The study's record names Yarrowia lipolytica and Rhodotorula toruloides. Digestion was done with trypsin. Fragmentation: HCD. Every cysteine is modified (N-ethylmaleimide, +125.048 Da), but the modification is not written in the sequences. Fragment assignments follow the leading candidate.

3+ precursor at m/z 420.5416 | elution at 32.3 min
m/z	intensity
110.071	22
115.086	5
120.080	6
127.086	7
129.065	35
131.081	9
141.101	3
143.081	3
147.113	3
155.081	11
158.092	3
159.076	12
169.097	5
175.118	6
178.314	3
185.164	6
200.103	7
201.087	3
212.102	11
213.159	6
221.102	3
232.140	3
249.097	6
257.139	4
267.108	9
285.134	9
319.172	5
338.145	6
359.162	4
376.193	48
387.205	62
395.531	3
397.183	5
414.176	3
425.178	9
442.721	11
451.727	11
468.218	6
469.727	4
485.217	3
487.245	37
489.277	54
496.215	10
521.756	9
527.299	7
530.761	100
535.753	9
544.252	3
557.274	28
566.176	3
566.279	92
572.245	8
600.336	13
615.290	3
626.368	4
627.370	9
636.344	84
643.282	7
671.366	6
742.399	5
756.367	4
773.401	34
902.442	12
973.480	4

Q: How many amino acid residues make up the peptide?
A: The peptide is 13 residues long.

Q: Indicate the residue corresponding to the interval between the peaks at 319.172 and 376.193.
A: The step is 57.021; glycine (G) has residue mass 57.021 and matches it.

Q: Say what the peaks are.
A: 530.761 y10++; 566.279 y11++; 636.344 y6; 387.205 y7++; 489.277 y5; 376.193 y4; 487.245 y9++; 129.065 b2; 773.401 y7; 557.274 y11-H2O++; 110.071 imm(H); 902.442 y8; 159.076 internal-AS; 451.727 y8++; 131.081 internal-AS-CO; 425.178 internal-SAEH; 285.134 internal-HF; 521.756 y10-H2O++; 267.108 internal-EH; 200.103 b3; 120.080 imm(F); 338.145 internal-AEH; 249.097 internal-EH-H2O; 175.118 y1; 319.172 y3; 115.086 internal-AA-CO; 973.480 y9; 359.162 y4-NH3; 257.139 internal-HF-CO; 158.092 y1-NH3; 414.176 internal-EHF; 232.140 y2; 143.081 internal-AA; 201.087 internal-AE

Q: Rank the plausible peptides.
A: GAASAEHFLGSGR
ID confidence: 99%

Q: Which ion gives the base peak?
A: The annotation at m/z 530.761 is y10++, which stands for the last 10 residues (SAEHFLGSGR), charge 2+.

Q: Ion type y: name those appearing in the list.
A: y1, y2, y3, y4, y5, y6, y7, y8, y9, y10 and y11.

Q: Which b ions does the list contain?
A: b2 and b3.

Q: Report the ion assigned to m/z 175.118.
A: The peak at m/z 175.118 is y1: the last residue (R), charge 1+.